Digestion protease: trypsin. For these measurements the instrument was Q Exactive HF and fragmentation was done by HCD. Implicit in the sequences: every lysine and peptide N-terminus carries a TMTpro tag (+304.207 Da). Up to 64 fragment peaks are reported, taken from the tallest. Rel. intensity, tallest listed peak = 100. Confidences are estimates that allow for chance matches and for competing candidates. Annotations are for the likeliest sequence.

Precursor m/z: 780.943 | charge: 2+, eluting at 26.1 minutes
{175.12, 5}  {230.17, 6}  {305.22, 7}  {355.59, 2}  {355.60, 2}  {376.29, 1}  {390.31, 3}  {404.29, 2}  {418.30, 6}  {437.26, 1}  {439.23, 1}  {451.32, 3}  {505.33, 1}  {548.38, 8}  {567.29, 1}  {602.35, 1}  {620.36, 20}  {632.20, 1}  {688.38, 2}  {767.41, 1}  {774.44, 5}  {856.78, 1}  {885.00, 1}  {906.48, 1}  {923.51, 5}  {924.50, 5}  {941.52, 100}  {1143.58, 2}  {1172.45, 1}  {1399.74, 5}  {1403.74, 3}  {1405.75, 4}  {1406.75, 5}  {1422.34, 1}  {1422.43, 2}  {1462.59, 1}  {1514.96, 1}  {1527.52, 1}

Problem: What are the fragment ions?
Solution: 175.12 = y1 +R; 688.38 = y7; 941.52 = y10 +PGV; 1143.58 = y12 +SD; 418.30 = b1 +L; 505.33 = b2 +S; 620.36 = b3 +D; 774.44 = b5 +PG; 923.51 = y10-H2O; 924.50 = y10-NH3; 602.35 = b3-H2O; 390.31 = a1; 439.23 = internal PGVGQ; 305.22 = whole tag

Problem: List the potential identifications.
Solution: LSDPGVGQGALSR, confident, 99%

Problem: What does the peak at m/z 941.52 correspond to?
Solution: The signal at m/z 941.52 is annotated y10: the last 10 residues (PGVGQGALSR), charge 1+.

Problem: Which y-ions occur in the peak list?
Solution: y1, y7, y10 and y12.